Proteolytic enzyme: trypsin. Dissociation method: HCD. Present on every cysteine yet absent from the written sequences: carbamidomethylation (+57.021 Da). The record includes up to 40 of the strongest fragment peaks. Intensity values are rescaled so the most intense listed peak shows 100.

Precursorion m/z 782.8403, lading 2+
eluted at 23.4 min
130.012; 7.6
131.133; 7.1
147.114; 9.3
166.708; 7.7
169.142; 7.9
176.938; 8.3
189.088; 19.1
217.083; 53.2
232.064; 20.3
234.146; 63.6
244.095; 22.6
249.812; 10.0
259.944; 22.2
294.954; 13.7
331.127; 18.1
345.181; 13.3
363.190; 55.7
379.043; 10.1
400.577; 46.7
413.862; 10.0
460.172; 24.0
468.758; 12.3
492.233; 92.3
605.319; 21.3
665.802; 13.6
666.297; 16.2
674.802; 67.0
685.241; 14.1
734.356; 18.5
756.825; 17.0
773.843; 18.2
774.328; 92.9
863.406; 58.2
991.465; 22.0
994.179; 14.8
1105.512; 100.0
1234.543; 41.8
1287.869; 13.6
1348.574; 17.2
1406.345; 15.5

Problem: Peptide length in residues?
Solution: The peptide has 13 residues.

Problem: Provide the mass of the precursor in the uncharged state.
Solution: The expression (m/z − 1.00728) × 2 evaluates to 1563.666 Da.

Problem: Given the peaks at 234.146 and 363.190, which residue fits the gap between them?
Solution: The spacing comes out at 129.044. That corresponds to glutamate (E), residue mass 129.043.

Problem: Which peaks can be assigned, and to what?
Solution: 147.114 [y1]; 189.088 [a2]; 217.083 [b2]; 234.146 [y2]; 244.095 [EN internal]; 331.127 [b3]; 345.181 [y3-H2O]; 363.190 [y3]; 460.172 [b4]; 492.233 [y4]; 605.319 [y5]; 665.802 [y11-H2O²⁺]; 674.802 [y11²⁺]; 685.241 [b6-NH3]; 734.356 [y6]; 774.328 [p-NH3²⁺]; 863.406 [y7]; 991.465 [y8]; 1105.512 [y9]; 1234.543 [y10]

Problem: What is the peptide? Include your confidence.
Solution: SENENQEQ(deam)IEESK
Match confidence: very strong

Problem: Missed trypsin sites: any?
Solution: The peptide contains none.

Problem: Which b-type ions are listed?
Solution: b2, b3 and b4.

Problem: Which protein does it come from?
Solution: Protein disulfide-isomerase TMX3 (TMX3, Q96JJ7), residues 415 to 427.

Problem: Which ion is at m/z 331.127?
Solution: m/z 331.127 is identified as b3, representing the first 3 residues (SEN), charge 1+.